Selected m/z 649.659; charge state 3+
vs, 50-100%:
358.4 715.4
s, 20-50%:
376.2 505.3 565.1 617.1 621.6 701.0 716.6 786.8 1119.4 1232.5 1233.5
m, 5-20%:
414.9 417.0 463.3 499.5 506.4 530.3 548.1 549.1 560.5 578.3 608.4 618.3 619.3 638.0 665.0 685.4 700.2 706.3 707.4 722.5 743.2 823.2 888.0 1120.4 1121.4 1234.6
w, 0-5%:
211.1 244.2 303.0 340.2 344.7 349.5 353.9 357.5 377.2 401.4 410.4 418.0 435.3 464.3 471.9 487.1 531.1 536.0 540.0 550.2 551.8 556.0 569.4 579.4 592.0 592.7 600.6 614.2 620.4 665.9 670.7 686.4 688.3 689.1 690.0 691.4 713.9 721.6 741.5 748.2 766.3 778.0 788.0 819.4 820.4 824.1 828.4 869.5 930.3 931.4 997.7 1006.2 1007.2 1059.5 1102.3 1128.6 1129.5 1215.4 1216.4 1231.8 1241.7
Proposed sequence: (ac)-MENMAEEELLPLEK(tmt) [99%]
Formula: C81[13C]4H140N17[15N]O29S2 | Backbone bonds with an ion: 10 of 13 | Protein's organism: Homo sapiens | Stretches of unproven order: M1-E2, A5-E6, P11-L12
Annotated peaks: 303.0: b2; 358.4: y4^2+; 376.2: y1; 377.2: y1 M+1; 414.9: y5^2+; 417.0: b3; 418.0: b3 M+1; 505.3: y2; 506.4: y2 M+1; 536.0: y7^2+; 548.1: b4; 549.1: b4 M+1; 560.5: b9^2+; 617.1: b10^2+; 700.2: y10^2+; 715.4: y4; 748.2: b6; 786.8: b13^2+; 823.2: y12^2+; 1006.2: b8; 1007.2: b8 M+1; 1119.4: b9; 1120.4: b9 M+1; 1232.5: b10

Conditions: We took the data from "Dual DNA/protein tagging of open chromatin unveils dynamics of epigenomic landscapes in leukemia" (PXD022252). The sample was obtained from Homo sapiens. Sample details: material: nuclear lysate; extract: streptavidin enrichment of biotin-tagged chromatin proteins. Protease: trypsin. Instrument used: LTQ Orbitrap. Fragmentation used: CID. Fragments were measured at unit resolution, so match them within 0.5 m/z.